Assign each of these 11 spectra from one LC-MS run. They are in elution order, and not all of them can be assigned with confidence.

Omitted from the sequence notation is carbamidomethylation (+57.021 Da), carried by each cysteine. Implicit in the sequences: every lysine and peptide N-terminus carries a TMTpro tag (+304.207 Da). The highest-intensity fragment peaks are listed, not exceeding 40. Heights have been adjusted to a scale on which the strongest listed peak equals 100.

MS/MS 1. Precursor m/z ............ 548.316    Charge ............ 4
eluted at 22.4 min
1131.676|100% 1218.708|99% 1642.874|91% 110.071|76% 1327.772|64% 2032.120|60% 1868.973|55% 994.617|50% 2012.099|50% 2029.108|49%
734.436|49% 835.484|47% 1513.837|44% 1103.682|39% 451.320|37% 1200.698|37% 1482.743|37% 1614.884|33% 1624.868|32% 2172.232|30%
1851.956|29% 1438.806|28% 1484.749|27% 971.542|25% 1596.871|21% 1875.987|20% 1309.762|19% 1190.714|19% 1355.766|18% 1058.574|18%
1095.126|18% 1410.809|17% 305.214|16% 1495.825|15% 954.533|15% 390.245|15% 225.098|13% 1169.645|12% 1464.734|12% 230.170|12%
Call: QKEHSHTGEPK (0.99)
Measured neutral mass: 2189.235 Da
Fragment matches:
m/z 110.071: immonium H
m/z 225.098: internal HS
m/z 305.214: intact tag
m/z 451.320: y1
m/z 734.436: y4
m/z 835.484: y5
m/z 954.533: y6-H2O
m/z 994.617: b3
m/z 1103.682: a4
m/z 1131.676: b4
m/z 1190.714: a5
m/z 1200.698: b5-H2O
m/z 1218.708: b5
m/z 1327.772: a6
m/z 1355.766: b6
m/z 1438.806: b7-H2O
m/z 1495.825: b8-H2O
m/z 1513.837: b8
m/z 1614.884: a9
m/z 1624.868: b9-H2O
m/z 1642.874: b9

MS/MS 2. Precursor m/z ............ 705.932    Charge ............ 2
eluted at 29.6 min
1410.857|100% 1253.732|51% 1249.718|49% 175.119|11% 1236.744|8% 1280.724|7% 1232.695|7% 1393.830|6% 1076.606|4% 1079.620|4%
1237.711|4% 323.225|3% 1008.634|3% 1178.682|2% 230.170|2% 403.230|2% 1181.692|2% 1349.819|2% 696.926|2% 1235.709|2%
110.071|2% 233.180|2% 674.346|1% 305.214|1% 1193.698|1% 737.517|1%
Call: KAAELDR (0.90)
Measured neutral mass: 1409.849 Da
Fragment matches:
m/z 175.119: y1
m/z 305.214: intact tag
m/z 403.230: y3
m/z 674.346: y6
m/z 696.926: prec-H2O 2+
m/z 737.517: b1
m/z 1008.634: b4
m/z 1236.744: b6
m/z 1410.857: prec

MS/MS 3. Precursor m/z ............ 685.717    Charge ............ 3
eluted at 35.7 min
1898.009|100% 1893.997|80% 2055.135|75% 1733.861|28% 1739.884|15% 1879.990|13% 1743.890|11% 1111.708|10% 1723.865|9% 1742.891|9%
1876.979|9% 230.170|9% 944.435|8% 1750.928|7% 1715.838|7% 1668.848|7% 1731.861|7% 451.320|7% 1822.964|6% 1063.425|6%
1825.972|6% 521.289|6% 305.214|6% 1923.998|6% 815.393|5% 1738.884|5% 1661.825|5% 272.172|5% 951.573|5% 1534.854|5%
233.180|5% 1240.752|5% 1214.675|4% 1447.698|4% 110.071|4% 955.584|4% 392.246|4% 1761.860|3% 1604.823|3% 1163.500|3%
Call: SEYMEGGNKK (0.90)
Measured neutral mass: 2054.129 Da
Fragment matches:
m/z 305.214: intact tag
m/z 392.246: b1
m/z 451.320: y1
m/z 521.289: b2
m/z 815.393: b4
m/z 944.435: b5
m/z 1111.708: y5
m/z 1240.752: y6
m/z 1534.854: y8
m/z 1604.823: b9
m/z 2055.135: prec

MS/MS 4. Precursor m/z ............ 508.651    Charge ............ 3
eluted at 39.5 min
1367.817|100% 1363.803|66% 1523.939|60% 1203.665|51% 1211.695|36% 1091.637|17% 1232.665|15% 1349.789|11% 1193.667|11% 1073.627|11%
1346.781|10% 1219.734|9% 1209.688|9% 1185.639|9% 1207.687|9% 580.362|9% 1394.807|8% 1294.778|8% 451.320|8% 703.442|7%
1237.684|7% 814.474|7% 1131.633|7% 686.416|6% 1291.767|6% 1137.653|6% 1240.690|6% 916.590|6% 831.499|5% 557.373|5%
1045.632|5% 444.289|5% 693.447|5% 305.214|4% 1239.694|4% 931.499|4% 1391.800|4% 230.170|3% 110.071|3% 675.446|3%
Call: RLEQLEK (0.90)
Measured neutral mass: 1522.931 Da
Fragment matches:
m/z 305.214: intact tag
m/z 451.320: y1
m/z 557.373: b2-NH3
m/z 580.362: y2
m/z 675.446: a3
m/z 686.416: b3-NH3
m/z 693.447: y3
m/z 703.442: b3
m/z 814.474: b4-NH3
m/z 831.499: b4
m/z 1045.632: a6
m/z 1073.627: b6
m/z 1523.939: prec

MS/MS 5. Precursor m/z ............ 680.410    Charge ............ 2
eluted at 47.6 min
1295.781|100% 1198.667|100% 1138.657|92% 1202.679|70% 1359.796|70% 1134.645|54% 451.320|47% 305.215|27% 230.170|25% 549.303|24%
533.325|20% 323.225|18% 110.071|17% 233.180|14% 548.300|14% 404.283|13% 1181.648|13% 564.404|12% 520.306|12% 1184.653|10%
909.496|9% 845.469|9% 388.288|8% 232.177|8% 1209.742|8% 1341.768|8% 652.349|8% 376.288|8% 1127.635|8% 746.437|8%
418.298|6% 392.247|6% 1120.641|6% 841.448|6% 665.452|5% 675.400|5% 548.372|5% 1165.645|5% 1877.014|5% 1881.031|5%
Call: GAELAYK (0.65)
Measured neutral mass: 1358.805 Da
Fragment matches:
m/z 305.215: intact tag
m/z 451.320: y1
m/z 675.400: b4
m/z 746.437: b5
m/z 909.496: b6

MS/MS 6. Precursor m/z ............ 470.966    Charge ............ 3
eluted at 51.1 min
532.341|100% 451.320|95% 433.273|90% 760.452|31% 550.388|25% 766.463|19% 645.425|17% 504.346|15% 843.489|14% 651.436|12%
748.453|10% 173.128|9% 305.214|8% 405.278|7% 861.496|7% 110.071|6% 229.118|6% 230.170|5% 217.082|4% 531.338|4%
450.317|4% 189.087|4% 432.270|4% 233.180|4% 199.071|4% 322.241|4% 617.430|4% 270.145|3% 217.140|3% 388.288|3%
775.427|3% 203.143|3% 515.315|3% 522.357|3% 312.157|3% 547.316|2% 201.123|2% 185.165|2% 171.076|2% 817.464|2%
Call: QVIDTVK (0.99)
Measured neutral mass: 1409.876 Da
Fragment matches:
m/z 173.128: internal TV-CO
m/z 189.087: internal DT-CO
m/z 199.071: internal DT-H2O
m/z 201.123: internal TV
m/z 217.082: internal DT
m/z 229.118: internal ID
m/z 305.214: intact tag
m/z 405.278: a1
m/z 433.273: b1
m/z 451.320: y1
m/z 504.346: a2
m/z 515.315: b2-NH3
m/z 532.341: b2
m/z 550.388: y2
m/z 617.430: a3
m/z 645.425: b3
m/z 651.436: y3
m/z 748.453: y4-H2O
m/z 760.452: b4
m/z 766.463: y4
m/z 843.489: b5-H2O
m/z 861.496: b5

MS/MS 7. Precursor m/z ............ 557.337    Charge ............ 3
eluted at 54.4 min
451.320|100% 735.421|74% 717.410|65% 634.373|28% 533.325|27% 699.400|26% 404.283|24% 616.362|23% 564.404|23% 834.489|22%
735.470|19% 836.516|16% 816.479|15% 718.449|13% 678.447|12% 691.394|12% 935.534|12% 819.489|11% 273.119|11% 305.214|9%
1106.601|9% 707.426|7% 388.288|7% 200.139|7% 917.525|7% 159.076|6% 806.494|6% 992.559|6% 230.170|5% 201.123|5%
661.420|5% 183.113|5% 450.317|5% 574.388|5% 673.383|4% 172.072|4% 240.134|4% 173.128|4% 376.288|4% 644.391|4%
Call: VETTVTGNIK (0.99)
Measured neutral mass: 1668.989 Da
Fragment matches:
m/z 159.076: internal TG
m/z 172.072: internal GN
m/z 173.128: internal TV-CO
m/z 183.113: internal TV-H2O
m/z 201.123: internal TV
m/z 273.119: internal TGN
m/z 305.214: intact tag
m/z 376.288: a1
m/z 404.283: b1
m/z 451.320: y1
m/z 533.325: b2
m/z 564.404: y2
m/z 616.362: b3-H2O
m/z 634.373: b3
m/z 661.420: y3-NH3
m/z 678.447: y3
m/z 707.426: a4
m/z 717.410: b4-H2O
m/z 735.421: b4
m/z 735.470: y4
m/z 806.494: a5
m/z 816.479: b5-H2O
m/z 819.489: y5-NH3
m/z 834.489: b5
m/z 836.516: y5
m/z 917.525: b6-H2O
m/z 935.534: b6
m/z 992.559: b7
m/z 1106.601: b8

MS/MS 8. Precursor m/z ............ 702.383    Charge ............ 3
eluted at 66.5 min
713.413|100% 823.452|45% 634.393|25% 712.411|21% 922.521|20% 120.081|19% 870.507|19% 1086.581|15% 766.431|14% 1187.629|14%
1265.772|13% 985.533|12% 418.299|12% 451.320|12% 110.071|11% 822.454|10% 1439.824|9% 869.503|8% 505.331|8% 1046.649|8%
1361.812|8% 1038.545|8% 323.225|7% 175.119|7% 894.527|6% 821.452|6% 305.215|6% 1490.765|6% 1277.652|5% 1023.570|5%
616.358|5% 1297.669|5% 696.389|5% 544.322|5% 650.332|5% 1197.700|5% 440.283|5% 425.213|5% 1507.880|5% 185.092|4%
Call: LSQMGVTTDGVPAQQLR (0.90)
Measured neutral mass: 2104.127 Da
Fragment matches:
m/z 175.119: y1
m/z 305.215: intact tag
m/z 418.299: b1
m/z 505.331: b2
m/z 544.322: y4
m/z 616.358: b3-NH3
m/z 712.411: y6
m/z 821.452: b5

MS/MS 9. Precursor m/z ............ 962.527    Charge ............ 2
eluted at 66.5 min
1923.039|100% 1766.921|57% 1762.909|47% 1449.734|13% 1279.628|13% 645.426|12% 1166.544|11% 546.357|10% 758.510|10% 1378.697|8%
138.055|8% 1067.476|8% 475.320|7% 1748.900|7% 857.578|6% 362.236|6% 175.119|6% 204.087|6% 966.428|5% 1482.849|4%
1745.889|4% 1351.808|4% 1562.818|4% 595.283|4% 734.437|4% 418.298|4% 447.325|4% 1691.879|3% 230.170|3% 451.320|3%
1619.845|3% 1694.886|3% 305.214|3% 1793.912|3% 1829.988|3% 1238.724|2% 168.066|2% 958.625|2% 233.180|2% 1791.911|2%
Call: GIAVIVTGQGEQYER (0.99)
Measured neutral mass: 1923.039 Da
Fragment matches:
m/z 175.119: y1
m/z 305.214: intact tag
m/z 362.236: b1
m/z 447.325: a2
m/z 475.320: b2
m/z 546.357: b3
m/z 595.283: y4
m/z 645.426: b4
m/z 758.510: b5
m/z 857.578: b6
m/z 958.625: b7
m/z 966.428: y8
m/z 1067.476: y9
m/z 1166.544: y10
m/z 1279.628: y11
m/z 1378.697: y12
m/z 1449.734: y13
m/z 1562.818: y14

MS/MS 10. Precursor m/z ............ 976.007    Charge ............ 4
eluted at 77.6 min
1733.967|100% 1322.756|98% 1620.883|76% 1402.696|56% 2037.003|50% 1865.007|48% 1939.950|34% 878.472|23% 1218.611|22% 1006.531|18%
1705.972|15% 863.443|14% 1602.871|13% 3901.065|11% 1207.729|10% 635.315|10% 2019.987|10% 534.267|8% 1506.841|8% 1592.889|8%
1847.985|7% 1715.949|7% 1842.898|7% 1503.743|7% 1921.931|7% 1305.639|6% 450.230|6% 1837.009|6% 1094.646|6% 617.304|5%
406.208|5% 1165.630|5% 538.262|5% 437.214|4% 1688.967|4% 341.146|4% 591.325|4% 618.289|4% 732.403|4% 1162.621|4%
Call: NKENLDPSNLMPPPNQTPSPDQPFALSTSR (0.98)
Measured neutral mass: 3899.999 Da
Fragment matches:
m/z 341.146: internal PDQ
m/z 406.208: internal PPPN
m/z 437.214: internal PPNQ
m/z 450.230: y4
m/z 534.267: internal PPPNQ
m/z 538.262: internal PPNQT
m/z 635.315: internal PPPNQT
m/z 878.472: y8
m/z 1006.531: y9
m/z 1094.646: b4
m/z 1207.729: b5
m/z 1218.611: y11
m/z 1305.639: y12
m/z 1322.756: b6
m/z 1402.696: y13
m/z 1503.743: y14
m/z 1506.841: b8
m/z 1592.889: a9
m/z 1602.871: b9-H2O
m/z 1620.883: b9
m/z 1705.972: a10
m/z 1715.949: b10-H2O
m/z 1733.967: b10
m/z 1837.009: a11
m/z 1842.898: y17
m/z 1847.985: b11-NH3
m/z 1865.007: b11
m/z 1921.931: y18-H2O
m/z 1939.950: y18
m/z 2019.987: y19-NH3
m/z 2037.003: y19

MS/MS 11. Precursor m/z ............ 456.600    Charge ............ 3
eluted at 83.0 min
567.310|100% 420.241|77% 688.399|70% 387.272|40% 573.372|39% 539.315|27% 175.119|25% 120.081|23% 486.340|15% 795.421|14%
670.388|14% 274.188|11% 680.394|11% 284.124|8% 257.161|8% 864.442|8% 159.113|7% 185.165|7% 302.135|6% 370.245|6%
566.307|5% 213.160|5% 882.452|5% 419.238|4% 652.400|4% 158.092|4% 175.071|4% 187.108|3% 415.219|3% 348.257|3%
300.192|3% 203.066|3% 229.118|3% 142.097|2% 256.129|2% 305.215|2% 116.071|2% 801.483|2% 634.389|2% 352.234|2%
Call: DFIDSVLVR (0.99)
Measured neutral mass: 1366.778 Da
Fragment matches:
m/z 120.081: immonium F
m/z 158.092: y1-NH3
m/z 159.113: internal SV-CO
m/z 175.071: internal DS-CO
m/z 175.119: y1
m/z 185.165: internal VL-CO
m/z 187.108: internal SV
m/z 203.066: internal DS
m/z 213.160: internal VL
m/z 229.118: internal ID
m/z 257.161: y2-NH3
m/z 274.188: y2
m/z 284.124: internal DSV-H2O
m/z 300.192: internal SVL
m/z 302.135: internal DSV
m/z 305.215: intact tag
m/z 370.245: y3-NH3
m/z 387.272: y3
m/z 415.219: internal IDSV
m/z 420.241: b1
m/z 486.340: y4
m/z 539.315: a2
m/z 567.310: b2
m/z 573.372: y5
m/z 652.400: a3
m/z 670.388: y6-H2O
m/z 680.394: b3
m/z 688.399: y6
m/z 795.421: b4
m/z 801.483: y7
m/z 864.442: b5-H2O
m/z 882.452: b5

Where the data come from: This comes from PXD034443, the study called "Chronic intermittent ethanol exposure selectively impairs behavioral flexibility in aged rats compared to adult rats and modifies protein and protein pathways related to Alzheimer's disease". The sample originates from Rattus norvegicus. Experimental condition: material: hippocampus; time: aged (70 weeks old at start); tmt mix: ethanol gavage and water gavage rats; fraction: 4. The protein sample was treated with trypsin for digestion. The measurements were made on Q Exactive HF.